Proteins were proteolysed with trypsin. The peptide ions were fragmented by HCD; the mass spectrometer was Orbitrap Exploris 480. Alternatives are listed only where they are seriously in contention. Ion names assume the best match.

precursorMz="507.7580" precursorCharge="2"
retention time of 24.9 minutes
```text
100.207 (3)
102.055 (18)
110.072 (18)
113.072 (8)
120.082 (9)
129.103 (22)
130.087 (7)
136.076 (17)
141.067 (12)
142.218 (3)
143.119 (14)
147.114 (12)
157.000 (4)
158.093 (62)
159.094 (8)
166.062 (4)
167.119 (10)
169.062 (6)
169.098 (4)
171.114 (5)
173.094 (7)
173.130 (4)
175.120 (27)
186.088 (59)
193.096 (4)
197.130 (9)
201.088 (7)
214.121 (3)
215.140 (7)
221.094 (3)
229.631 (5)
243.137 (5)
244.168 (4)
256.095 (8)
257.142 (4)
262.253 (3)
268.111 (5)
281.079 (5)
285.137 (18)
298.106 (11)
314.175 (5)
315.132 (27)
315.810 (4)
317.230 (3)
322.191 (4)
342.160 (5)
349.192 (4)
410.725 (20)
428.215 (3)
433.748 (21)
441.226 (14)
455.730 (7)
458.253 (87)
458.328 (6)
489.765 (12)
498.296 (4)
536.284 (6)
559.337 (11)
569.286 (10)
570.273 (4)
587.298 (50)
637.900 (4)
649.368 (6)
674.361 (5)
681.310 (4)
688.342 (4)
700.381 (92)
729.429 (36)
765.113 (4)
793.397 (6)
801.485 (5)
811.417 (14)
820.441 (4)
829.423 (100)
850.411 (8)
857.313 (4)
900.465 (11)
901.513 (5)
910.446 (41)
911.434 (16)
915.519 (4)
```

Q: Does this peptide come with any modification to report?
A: The answer is no.

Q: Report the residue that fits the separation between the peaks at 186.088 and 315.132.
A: Peak-to-peak difference 129.044; matches glutamate (E), residue mass 129.043.

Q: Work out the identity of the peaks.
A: y1 = 175.120 | y3 = 458.253 | y4 = 587.298 | y5 = 700.381 | y6 = 829.423 | y7 = 900.465 | b2 = 186.088 | b3 = 315.132 | b4 = 428.215 | y3-NH3 = 441.226 | y4-H2O = 569.286 | y4-NH3 = 570.273 | y6-H2O = 811.417 | b2-NH3 = 169.062 | b3-NH3 = 298.106 | a2 = 158.093 | int. AE-CO = 173.094 | int. AE = 201.088 | int. EL-CO = 215.140 | int. EL = 243.137 | int. AEL = 314.175 | imm. E = 102.055 | imm. W = 159.094

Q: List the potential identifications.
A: NAELEPWR
ID confidence: confident, 99%